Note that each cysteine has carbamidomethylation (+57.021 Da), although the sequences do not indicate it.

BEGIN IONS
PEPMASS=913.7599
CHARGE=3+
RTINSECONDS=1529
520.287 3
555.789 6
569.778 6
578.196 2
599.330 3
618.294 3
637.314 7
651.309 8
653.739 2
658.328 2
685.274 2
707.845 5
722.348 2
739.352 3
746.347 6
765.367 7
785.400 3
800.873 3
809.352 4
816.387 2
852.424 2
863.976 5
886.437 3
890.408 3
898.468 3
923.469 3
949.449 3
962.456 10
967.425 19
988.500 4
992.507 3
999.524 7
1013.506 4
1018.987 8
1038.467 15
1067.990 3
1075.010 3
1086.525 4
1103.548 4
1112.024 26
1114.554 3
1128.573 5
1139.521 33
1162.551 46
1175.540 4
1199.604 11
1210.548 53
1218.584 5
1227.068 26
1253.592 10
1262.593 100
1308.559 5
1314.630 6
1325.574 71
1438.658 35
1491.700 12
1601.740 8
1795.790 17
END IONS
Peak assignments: 1262.593 (y23^2+), 1325.574 (y12), 1210.548 (y11), 1162.551 (y21^2+), 1438.658 (y13), 1139.521 (y10), 1112.024 (y20^2+), 1227.068 (y22^2+), 967.425 (y8), 1795.790 (y16), 1038.467 (y9), 962.456 (y17^2+), 1253.592 (y23-H2O^2+), 1601.740 (y14), 1018.987 (y18^2+), 651.309 (b12^2+), 765.367 (b14^2+), 569.778 (b11^2+), 707.845 (b13^2+), 1308.559 (y12-NH3), 809.352 (y6), 520.287 (y4), 1075.010 (y19-NH3^2+), 800.873 (b15^2+), 816.387 (b8), 685.274 (b7-H2O)
Suggested sequence: SQAETGEIKGHYLN(deam)ATAGTCEEMIK (0.50); or SQAETGEIKGHYLN(deam)ATAGTCEEMLK (0.50)
I/L variants: identical fragment masses.
Observed mass: 2738.258 Da

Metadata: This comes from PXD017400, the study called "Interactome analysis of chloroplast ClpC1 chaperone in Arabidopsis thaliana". Species of origin: Arabidopsis thaliana. Sample details: material: rosette leaf, StrepTactin affinity eluate. The enzyme used for digestion was trypsin. Spectrometer: Q Exactive.